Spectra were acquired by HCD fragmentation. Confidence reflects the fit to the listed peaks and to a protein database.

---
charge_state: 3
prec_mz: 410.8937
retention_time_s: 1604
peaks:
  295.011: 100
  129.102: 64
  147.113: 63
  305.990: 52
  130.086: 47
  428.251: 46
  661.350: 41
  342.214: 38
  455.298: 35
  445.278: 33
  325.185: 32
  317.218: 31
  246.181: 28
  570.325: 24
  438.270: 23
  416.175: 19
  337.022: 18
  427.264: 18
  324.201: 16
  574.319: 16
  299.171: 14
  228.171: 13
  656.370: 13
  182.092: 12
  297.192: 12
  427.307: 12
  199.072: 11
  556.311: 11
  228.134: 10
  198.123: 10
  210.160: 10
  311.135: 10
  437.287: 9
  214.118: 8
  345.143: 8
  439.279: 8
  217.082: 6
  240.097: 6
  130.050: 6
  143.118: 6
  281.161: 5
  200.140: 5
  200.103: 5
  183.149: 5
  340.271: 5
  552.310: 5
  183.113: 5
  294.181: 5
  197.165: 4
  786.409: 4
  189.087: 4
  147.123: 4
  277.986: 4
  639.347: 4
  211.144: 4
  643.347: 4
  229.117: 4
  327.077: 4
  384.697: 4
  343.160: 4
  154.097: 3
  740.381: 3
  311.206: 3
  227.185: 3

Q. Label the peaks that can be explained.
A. 147.113: y1 +K; 246.181: y2 +V; 317.218: y3 +A; 445.278: y4 +Q; 574.319: y5 +E; 661.350: y6 +S; 228.171: b2 +KV; 342.214: b3 +N; 455.298: b4 +L; 570.325: b5 +D; 129.102: y1-18; 130.086: y1-17; 427.264: y4-18; 428.251: y4-17; 556.311: y5-18; 643.347: y6-18; 210.160: b2-18; 211.144: b2-17; 324.201: b3-18; 325.185: b3-17; 437.287: b4-18; 438.270: b4-17; 552.310: b5-18; 639.347: b6-18; 384.697: b7-18^2+; 427.307: a4; 189.087: internal SE-28; 199.072: internal SE-18; 200.103: internal QA; 200.140: internal NL-28; 214.118: internal VN; 217.082: internal SE; 228.134: internal NL; 229.117: internal LD; 299.171: internal QAV; 343.160: internal NLD; 345.143: internal SEQ; 416.175: internal SEQA

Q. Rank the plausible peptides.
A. {"KVNLDSEQAVK": "almost certain, 99%"}